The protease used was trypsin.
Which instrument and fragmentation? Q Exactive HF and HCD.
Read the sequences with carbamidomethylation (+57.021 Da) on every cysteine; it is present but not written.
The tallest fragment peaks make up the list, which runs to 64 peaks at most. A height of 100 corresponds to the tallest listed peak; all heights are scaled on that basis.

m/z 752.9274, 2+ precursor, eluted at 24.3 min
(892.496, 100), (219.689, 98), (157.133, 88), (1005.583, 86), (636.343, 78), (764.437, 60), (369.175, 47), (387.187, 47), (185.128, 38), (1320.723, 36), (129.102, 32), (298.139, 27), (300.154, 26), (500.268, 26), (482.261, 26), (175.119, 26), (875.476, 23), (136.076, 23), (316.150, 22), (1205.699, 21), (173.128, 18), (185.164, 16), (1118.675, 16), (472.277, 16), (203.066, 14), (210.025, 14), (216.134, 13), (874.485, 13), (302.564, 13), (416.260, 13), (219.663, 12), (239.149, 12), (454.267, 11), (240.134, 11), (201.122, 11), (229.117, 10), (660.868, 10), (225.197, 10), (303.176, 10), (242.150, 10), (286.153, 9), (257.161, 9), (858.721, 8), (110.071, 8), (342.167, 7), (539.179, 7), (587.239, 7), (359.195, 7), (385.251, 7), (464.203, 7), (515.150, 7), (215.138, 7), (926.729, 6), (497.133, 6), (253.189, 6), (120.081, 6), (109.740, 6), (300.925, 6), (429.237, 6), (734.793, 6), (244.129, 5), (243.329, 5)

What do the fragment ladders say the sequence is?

Precursor m/z 752.9274, charge 2+, neutral mass 1503.840 Da.

y ions in order from the C-terminus, measured from water plus a proton (19.018):
y1 175.119: +156.101 = R
y2 303.176: +128.057 = Q
y3 416.260: +113.084 = L/I
y5 636.343: +220.083 = perhaps G + Y (order unknown)
y6 764.437: +128.094 = K
y7 892.496: +128.059 = Q
y8 1005.583: +113.087 = L/I
y9 1118.675: +113.092 = L/I
y10 1205.699: +87.024 = S
y11 1320.723: +115.024 = D
Last y -> MH+ (whole peptide): 184.12 = perhaps A + L/I (order unknown)

b-ion series, N-terminus onward, starting at 1.007 (a proton):
b2 185.128: +184.121 = perhaps A + L/I (order unknown)
b3 300.154: +115.026 = D
b4 387.187: +87.033 = S
b5 500.268: +113.081 = L/I

Result: <gap 184.121>DSLLQK<gap 220.083>LQR, incomplete where a mass is shown. Each L may be isoleucine.

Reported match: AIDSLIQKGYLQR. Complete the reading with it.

Gap 184.121 -> AI (184.121)
Gap 220.083 -> GY (220.085)
Whole peptide: calculated 1503.841 Da, measured 1503.840.

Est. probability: 0.99
Peak labels: 136.076 = immonium Y | 157.133 = a2 | 173.128 = int SL-CO | 175.119 = y1 | 185.128 = b2 | 201.122 = int SL | 203.066 = int DS | 229.117 = int ID | 242.150 = int IQ | 257.161 = int QK | 286.153 = y2-NH3 | 298.139 = int IDS-H2O | 300.154 = b3 | 303.176 = y2 | 316.150 = int IDS | 369.175 = b4-H2O | 387.187 = b4 | 416.260 = y3 | 472.277 = a5 | 482.261 = b5-H2O | 500.268 = b5 | 636.343 = y5 | 660.868 = y11²⁺ | 764.437 = y6 | 875.476 = y7-NH3 | 892.496 = y7 | 1005.583 = y8 | 1118.675 = y9 | 1205.699 = y10 | 1320.723 = y11